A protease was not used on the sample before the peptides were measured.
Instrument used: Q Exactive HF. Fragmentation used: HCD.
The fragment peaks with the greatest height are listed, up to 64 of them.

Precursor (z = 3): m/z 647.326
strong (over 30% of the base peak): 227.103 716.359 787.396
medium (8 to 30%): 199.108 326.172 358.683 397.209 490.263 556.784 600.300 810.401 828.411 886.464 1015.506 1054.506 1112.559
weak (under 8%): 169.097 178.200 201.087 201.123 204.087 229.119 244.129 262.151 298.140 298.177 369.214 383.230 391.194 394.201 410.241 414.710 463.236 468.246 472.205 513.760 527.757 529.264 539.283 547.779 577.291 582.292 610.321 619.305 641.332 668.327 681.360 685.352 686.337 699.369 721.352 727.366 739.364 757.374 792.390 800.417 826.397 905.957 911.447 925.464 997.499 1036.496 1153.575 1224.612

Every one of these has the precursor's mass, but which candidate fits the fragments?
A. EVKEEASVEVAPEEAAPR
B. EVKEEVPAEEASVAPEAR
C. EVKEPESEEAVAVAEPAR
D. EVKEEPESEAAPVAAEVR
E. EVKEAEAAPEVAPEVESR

EVKEAEAAPEVAPEVESR (E). In terms of matched b and y ions, the counts are 4 for A, 4 for B, 3 for C, 3 for D and 25 for E.

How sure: 99%
Peak assignments: 169.097 = internal-AP, 199.108 = internal-PE-CO, 201.087 = internal-EA, 201.123 = a2, 227.103 = internal-PE, 229.119 = b2, 262.151 = y2, 298.140 = internal-APE, 326.172 = internal-PEV, 358.683 = y6(2+), 391.194 = y3, 394.201 = y7(2+), 397.209 = internal-APEV, 414.710 = b8(2+), 463.236 = b9(2+), 468.246 = b4-H2O, 490.263 = y4, 527.757 = b10(2+), 539.283 = b5-H2O, 547.779 = y10-H2O(2+), 556.784 = y10(2+), 577.291 = b11(2+), 619.305 = y5, 668.327 = b6-H2O, 686.337 = b6, 716.359 = y6, 739.364 = b7-H2O, 757.374 = b7, 787.396 = y7, 800.417 = a8, 810.401 = b8-H2O, 828.411 = b8, 886.464 = y8, 905.957 = y17(2+), 925.464 = b9, 997.499 = y9-H2O, 1015.506 = y9, 1036.496 = b10-H2O, 1054.506 = b10, 1112.559 = y10, 1153.575 = b11, 1224.612 = b12